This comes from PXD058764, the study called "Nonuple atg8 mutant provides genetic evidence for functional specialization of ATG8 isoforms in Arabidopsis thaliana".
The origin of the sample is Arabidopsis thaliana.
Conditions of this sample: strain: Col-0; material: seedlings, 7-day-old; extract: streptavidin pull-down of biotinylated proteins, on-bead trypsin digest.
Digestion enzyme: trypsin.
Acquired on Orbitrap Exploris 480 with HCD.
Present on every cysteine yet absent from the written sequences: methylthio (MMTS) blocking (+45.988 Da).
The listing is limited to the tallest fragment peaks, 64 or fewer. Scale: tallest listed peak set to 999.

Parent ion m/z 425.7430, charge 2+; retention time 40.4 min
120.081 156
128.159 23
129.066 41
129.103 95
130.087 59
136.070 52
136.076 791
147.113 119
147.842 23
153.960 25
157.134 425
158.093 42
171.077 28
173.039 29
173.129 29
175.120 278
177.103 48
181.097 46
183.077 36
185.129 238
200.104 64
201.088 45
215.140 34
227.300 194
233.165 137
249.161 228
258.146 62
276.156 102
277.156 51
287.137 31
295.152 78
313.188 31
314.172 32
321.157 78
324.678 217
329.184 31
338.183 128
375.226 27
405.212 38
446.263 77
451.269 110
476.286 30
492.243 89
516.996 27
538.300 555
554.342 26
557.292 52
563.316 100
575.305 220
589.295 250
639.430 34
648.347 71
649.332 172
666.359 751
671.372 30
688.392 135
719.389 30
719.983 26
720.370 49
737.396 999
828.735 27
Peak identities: 737.396 y6; 136.076 immonium Y; 666.359 y5; 538.300 y4; 157.134 a2; 175.120 y1; 185.129 b2; 249.161 internal LY-CO; 324.678 y5-H2O++; 649.332 y5-NH3; 338.183 y2; 451.269 y3; 492.243 internal QSLY; 321.157 y2-NH3; 648.347 y5-H2O; 200.104 internal AQ; 277.156 internal LY; 720.370 y6-NH3; 158.093 y1-NH3; 313.188 b3; 329.184 internal QSL; 287.137 internal AQS; 719.389 y6-H2O
Peptide call: IAQSLYR
Match confidence: 99%
Alternatives: none
Modifications: none
Theoretical neutral mass: 849.4709 Da
Error: +0.7 ppm
Neutral mass: 849.471 Da